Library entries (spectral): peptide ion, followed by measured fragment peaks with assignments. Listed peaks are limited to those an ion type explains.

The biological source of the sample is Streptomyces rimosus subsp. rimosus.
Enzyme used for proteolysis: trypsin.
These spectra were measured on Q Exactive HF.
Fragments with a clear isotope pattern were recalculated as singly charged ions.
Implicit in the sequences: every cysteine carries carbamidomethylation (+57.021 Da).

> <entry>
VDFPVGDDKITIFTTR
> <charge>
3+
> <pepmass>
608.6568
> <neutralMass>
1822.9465
175.119 [460] "y1"
187.107 [170] "a2"
215.103 [377] "b2"
524.286 [375] "y4"
637.368 [148] "y5"
738.413 [755] "y6"
851.501 [272] "y7"
1266.677 [712] "y11"
1365.742 [252] "y12"
1462.792 [999] "y13"
P(correct): 99%

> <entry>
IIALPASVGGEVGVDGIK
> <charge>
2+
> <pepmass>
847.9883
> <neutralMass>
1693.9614
141.103 [62] "internal-PA-CO"
169.097 [87] "internal-PA"
185.129 [45] "internal-IA"
199.181 [232] "a2"
227.176 [488] "b2"
256.129 [54] "internal-PAS"
298.214 [829] "b3"
317.219 [57] "y3"
343.162 [66] "internal-VGGE"
588.341 [88] "y6"
687.406 [71] "y7"
873.468 [62] "y9"
930.492 [311] "y10"
1029.558 [88] "y11"
1116.595 [179] "y12"
1187.632 [68] "y13"
1284.681 [999] "y14"
1468.804 [53] "y16"
P(correct): 99%